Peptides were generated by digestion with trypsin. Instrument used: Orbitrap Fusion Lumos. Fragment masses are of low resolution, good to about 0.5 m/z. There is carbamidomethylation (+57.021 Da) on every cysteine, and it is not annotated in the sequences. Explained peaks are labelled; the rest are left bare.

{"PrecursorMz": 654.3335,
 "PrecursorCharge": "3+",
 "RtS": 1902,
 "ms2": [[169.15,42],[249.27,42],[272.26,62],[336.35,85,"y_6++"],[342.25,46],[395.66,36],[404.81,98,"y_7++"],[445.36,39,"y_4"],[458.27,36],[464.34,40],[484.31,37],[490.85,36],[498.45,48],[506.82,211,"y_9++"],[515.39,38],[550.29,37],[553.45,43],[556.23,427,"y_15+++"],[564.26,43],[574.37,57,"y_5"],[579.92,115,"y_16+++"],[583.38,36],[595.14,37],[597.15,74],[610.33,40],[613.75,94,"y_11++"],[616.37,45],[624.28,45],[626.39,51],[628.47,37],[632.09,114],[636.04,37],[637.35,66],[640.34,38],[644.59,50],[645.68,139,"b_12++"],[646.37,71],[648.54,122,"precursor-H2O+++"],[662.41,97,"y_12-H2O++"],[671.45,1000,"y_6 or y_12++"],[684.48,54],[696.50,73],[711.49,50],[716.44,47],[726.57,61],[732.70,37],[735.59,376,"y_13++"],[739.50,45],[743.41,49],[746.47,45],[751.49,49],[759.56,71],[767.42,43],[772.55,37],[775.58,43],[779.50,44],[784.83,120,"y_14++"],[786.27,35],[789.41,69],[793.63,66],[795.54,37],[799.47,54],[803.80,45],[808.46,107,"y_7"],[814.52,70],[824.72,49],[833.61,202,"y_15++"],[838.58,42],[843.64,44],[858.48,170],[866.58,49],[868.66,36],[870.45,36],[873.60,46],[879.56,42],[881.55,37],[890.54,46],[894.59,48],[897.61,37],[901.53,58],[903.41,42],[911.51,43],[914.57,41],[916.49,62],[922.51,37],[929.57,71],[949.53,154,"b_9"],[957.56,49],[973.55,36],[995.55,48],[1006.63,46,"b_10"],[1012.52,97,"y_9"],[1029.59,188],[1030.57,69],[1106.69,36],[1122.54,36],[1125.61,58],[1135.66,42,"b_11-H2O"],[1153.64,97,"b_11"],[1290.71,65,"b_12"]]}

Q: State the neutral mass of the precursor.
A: 1959.979 Da, i.e. (m/z − 1.00728) × 3.

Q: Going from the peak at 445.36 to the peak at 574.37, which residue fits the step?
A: They sit 129.01 apart, and that matches glutamate (E) (residue mass 129.04).

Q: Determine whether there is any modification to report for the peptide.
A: Yes. To be listed: cyclisation to pyroglutamate on the N-terminus.

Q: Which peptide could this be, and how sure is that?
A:
* (pyro)-QIAPVKDVDGFHPENVGR - 99%

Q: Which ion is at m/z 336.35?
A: The peak at m/z 336.35 belongs to y_6++, i.e. the last 6 residues (PENVGR), charge 2+.

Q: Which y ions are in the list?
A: y4, y5, y6, y7, y9, y11, y13, y14, y15 and y16.